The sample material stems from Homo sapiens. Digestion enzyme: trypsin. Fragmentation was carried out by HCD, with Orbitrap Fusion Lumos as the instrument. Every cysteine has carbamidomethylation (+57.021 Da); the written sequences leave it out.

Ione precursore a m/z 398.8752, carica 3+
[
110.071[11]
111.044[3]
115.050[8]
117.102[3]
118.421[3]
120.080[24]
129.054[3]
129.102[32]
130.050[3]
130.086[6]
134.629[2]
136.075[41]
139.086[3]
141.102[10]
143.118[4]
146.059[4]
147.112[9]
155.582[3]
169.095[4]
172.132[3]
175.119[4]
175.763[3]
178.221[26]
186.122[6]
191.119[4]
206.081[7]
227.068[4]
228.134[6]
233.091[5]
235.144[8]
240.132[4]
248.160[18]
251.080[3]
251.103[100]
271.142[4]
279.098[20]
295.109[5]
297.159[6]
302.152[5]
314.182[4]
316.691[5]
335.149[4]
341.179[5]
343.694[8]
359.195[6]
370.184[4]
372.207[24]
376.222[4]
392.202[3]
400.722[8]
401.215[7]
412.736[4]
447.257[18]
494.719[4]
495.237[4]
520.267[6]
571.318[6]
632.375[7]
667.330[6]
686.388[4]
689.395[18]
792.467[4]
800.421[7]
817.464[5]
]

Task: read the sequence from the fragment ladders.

Precursor m/z 398.8752 at 3+ works out to 1193.604 Da neutral mass.

y ions in order from the C-terminus, measured from water plus a proton (19.018):
y1 147.112: +128.094 = K
y2 248.160: +101.048 = T
y3 376.222: +128.062 = Q
y4 447.257: +71.035 = A
y 689.395: +242.138 = a mass that would fit E + L/I, or K + N
y 817.464: +128.069 = Q
Step from the last y ion to MH+: 377.15 = a gap that this step does not resolve

Together the steps give <gap 377.15>Q<gap 242.138>AQTK, with each open stretch written as its mass.

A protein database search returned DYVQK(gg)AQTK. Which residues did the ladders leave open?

Gap 377.15 -> DYV (377.159)
Gap 242.138 -> K(gg) (242.138)
Calculated mass 1193.604 Da; observed 1193.604 Da.

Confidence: almost certain
Fragment ions:
| m/z | ion |
|---|---|
| 251.10 | a2 |
| 136.08 | Y immonium |
| 129.10 | y1-H2O |
| 279.10 | b2 |
| 248.16 | y2 |
| 689.40 | y5 |
| 447.26 | y4 |
| 147.11 | y1 |
| 400.72 | y6-NH3++ |
| 800.42 | y6-NH3 |
| 228.13 | int VQ |
| 130.09 | y1-NH3 |
| 359.20 | y3-NH3 |
| 817.46 | y6 |
| 376.22 | y3 |
| 314.18 | int K(gg)A |